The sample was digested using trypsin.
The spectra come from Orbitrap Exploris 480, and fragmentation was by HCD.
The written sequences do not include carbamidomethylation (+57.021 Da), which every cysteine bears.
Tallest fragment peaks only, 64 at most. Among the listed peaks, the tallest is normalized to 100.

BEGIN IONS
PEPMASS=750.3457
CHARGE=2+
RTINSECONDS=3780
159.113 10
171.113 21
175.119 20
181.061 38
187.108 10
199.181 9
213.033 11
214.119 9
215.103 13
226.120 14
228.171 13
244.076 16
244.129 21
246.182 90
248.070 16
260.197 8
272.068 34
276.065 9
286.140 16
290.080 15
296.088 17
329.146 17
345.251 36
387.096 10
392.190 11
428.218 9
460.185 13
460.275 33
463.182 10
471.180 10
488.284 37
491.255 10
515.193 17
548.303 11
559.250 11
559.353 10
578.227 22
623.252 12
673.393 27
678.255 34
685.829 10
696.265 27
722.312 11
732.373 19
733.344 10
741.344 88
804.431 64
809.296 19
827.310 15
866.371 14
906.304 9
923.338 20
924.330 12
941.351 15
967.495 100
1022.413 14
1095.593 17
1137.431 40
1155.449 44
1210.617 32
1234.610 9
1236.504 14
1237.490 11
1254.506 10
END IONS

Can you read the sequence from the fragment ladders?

From precursor m/z 750.3457 and charge 2+, the neutral mass comes to 1498.677 Da.

y ions in order from the C-terminus, measured from water plus a proton (19.018):
y2 246.182: +227.164 = a gap that could be K + V
y3 345.251: +99.069 = V
y4 460.275: +115.024 = D
y5 559.353: +99.078 = V
y6 673.393: +114.040 = N
y7 804.431: +131.038 = M
y8 967.495: +163.064 = Y
y9 1095.593: +128.098 = K
y10 1210.617: +115.024 = D
MH+ exceeds the last y ion by 289.07, corresponding to a gap that could be C(+57.02) + E

b ladder, read from the N-terminal end, beginning with a proton (1.007):
b2 290.080: +289.073 = a gap that could be C(+57.02) + E
b 696.265: +406.185 = unidentified residues
b 827.310: +131.045 = M
b 941.351: +114.041 = N
b 1155.449: +214.098 = a gap that could be D + V
b 1254.506: +99.057 = V
From the final b ion to the whole peptide (MH+ minus water): 227.17 = a gap that could be K + V

Combined: <gap 289.073>DKYMNVDV<gap 227.164>. These steps give only the mass of each gap.

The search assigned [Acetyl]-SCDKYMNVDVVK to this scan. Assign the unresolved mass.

289.073 = [Acetyl]-SC[Carbamidomethyl] (calculated 289.073)
227.164 = VK (calculated 227.163)
Whole peptide: calculated 1498.680 Da, measured 1498.677.

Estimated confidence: 85%
Ion assignments: y2 at 246.182; y3 at 345.251; y4 at 460.275; y5 at 559.353; y6 at 673.393; y7 at 804.431; y8 at 967.495; y9 at 1095.593; y9++ at 548.303; y10 at 1210.617; y11++ at 685.829; b2 at 290.080; b5 at 696.265; b6 at 827.310; b7 at 941.351; b7++ at 471.180; b9 at 1155.449; b9++ at 578.227; b10 at 1254.506; y2-H2O at 228.171; b2-H2O at 272.068; b3-H2O at 387.096; b4-H2O at 515.193; b5-H2O at 678.255; b6-H2O at 809.296; b7-H2O at 923.338; b7-NH3 at 924.330; b8-H2O at 1022.413; b9-H2O at 1137.431; b10-H2O at 1236.504; b10-NH3 at 1237.490; precursor-H2O++ at 741.344; int(VD-CO) at 187.108; int(NV) at 214.119; int(VD) at 215.103; int(DK) at 244.129; int(CD-CO) at 248.070; int(CD) at 276.065; int(NVD) at 329.146; int(NVDV) at 428.218; int(MNVD) at 460.185